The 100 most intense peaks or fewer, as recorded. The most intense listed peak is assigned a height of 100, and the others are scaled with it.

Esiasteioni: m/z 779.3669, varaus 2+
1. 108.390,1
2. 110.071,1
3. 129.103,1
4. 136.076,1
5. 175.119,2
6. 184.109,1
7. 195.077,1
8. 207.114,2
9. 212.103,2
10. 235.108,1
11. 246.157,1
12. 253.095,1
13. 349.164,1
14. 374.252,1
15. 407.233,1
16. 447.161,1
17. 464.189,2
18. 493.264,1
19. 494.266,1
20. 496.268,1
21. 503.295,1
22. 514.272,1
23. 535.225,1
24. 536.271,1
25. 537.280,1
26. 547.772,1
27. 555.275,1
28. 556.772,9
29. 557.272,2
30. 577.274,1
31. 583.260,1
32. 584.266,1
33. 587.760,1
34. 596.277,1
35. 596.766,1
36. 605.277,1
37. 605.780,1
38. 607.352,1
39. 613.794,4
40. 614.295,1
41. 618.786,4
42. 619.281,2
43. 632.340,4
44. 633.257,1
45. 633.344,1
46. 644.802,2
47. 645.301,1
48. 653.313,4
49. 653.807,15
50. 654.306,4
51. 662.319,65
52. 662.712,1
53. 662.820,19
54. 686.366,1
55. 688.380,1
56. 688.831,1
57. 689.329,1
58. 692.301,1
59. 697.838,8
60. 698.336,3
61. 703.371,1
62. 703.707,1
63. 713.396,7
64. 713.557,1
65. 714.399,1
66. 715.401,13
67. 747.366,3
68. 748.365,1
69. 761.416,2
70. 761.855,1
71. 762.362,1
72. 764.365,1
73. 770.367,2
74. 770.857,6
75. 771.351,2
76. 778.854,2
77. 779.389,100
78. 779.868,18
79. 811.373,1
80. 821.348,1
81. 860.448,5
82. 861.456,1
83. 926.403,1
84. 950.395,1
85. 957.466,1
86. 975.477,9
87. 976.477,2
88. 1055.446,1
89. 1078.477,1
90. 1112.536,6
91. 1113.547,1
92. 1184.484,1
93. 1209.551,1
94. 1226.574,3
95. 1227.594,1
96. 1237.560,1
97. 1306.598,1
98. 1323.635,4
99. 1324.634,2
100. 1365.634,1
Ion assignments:
175.119	y1
246.157	y2
374.252	y3
503.295	y4
632.340	y5
747.366	y6
860.448	y7
975.477	y8
1112.536	y9
556.772	y9^2+
1226.574	y10
613.794	y10^2+
1323.635	y11
662.319	y11^2+
697.838	y12^2+
235.108	b2
583.260	b5
811.373	b7
926.403	b8
1055.446	b9
1184.484	b10
957.466	y8-H2O
1209.551	y10-NH3
605.277	y10-NH3^2+
1306.598	y11-NH3
653.313	y11-H2O^2+
653.807	y11-NH3^2+
688.831	y12-H2O^2+
689.329	y12-NH3^2+
207.114	a2
770.367	precursor-H2O^2+
770.857	precursor-NH3^2+
184.109	int(PN-CO)
212.103	int(PN)
253.095	int(HD)
349.164	int(PNH)
464.189	int(PNHD)
577.274	int(PNHDL)
692.301	int(PNHDLD)
110.071	imm. H
136.076	imm. Y
557.272	y9^2+ isotope
584.266	b5 isotope
605.780	y10-NH3^2+ isotope
614.295	y10^2+ isotope
633.344	y5 isotope
654.306	y11-NH3^2+ isotope
662.820	y11^2+ isotope
698.336	y12^2+ isotope
748.365	y6 isotope
861.456	y7 isotope
976.477	y8 isotope
1113.547	y9 isotope
1324.634	y11 isotope
Proposed sequence: YAPNHDLDEEKAR 0.99
Matched intensity: 55%
Protein's organism: Methanococcus maripaludis

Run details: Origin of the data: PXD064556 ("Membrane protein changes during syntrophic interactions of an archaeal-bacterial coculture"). Species listed for the study: Nitratidesulfovibrio vulgaris str. Hildenborough and Methanococcus maripaludis S2. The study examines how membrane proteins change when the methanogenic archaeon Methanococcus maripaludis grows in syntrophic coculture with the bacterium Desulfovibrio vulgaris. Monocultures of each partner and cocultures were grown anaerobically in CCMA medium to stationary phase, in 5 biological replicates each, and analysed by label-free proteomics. The sample: treatment: monoculture; material: whole cells; medium: CCMA medium, anaerobic, 37 °C; time: stationary phase. For digestion, trypsin was used. Mass spectrometer Orbitrap Exploris 480, fragmentation HCD.